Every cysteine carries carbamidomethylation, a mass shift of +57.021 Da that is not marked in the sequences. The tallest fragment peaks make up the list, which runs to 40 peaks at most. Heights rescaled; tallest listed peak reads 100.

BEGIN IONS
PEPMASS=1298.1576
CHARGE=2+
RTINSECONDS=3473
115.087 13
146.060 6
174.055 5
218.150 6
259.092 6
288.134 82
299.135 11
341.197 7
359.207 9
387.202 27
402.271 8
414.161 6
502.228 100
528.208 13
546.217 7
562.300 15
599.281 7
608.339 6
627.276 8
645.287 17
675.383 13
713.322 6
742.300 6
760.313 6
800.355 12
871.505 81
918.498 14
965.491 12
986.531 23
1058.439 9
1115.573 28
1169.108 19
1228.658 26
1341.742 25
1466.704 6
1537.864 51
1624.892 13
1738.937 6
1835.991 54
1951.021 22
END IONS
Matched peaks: 218.150 = y2; 259.092 = b2; 288.134 = int. PW(+3.99); 299.135 = int. PNS; 387.202 = int. PW(+3.99)V; 402.271 = y4; 414.161 = int. DPNS; 502.228 = int. PW(+3.99)VD; 528.208 = b4-18; 546.217 = b4; 562.300 = y5; 599.281 = int. PW(+3.99)VDP; 608.339 = int. PNSPVL; 627.276 = b5-18; 645.287 = b5; 675.383 = y6; 713.322 = int. PW(+3.99)VDPN; 742.300 = b6-18; 760.313 = b6; 871.505 = y8; 918.498 = y17^2; 986.531 = y9; 1058.439 = b9; 1115.573 = y10; 1169.108 = y21^2; 1228.658 = y11; 1341.742 = y12; 1537.864 = y14; 1624.892 = y15; 1738.937 = y16; 1835.991 = y17; 1951.021 = y18
Candidates:
1. EEPW(+3.99)VDPNSPVLLEDPVLCALAK	90%
PTMs: oxidation to kynurenine on W4
Monoisotopic mass: 2594.2938 Da
Error: +2.6 ppm
Matched intensity: 91%
Backbone bonds with an ion: 16 of 22
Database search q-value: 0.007
Precursor neutral mass: 2594.301 Da
Residues whose order the peaks leave open: P3-W4, P10-V11, P16-V17, A20-L21, A22-K23

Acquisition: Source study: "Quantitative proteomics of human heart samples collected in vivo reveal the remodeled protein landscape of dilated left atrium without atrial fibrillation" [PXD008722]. The sample was sourced from Homo sapiens. Recorded for this sample: material: right atrium biopsy; clinical group: mitral valve regurgitation; fraction: 3. Digestion of the proteins employed trypsin. Setup: Q Exactive, HCD.